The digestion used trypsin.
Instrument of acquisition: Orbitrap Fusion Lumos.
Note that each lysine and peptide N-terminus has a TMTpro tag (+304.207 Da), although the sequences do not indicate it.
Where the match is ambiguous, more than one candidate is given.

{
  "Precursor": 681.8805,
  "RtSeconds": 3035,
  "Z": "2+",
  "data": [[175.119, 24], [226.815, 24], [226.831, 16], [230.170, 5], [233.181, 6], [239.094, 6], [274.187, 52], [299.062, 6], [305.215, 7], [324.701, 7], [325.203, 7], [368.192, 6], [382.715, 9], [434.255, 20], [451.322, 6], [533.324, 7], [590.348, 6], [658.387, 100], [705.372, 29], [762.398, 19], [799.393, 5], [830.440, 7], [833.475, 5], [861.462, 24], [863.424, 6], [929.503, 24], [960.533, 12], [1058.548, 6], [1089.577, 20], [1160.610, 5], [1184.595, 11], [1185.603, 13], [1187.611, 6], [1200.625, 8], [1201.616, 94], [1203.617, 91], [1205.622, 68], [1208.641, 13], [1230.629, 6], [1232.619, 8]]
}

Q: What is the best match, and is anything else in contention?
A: EVGDGVVEVR
Probability correct: 0.99

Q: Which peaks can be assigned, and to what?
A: y1 = 175.12 | y2 = 274.19 | intact tag = 305.22 | b1 = 434.26 | b2 = 533.32 | b3 = 590.35 | y6 = 658.39 | b4 = 705.37 | b5 = 762.40 | y8 = 830.44 | b6 = 861.46 | y9 = 929.50 | b7 = 960.53 | b8 = 1089.58

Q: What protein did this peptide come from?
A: Chaperone protein DnaK (dnaK, Q6MNF8), residues 202 to 211.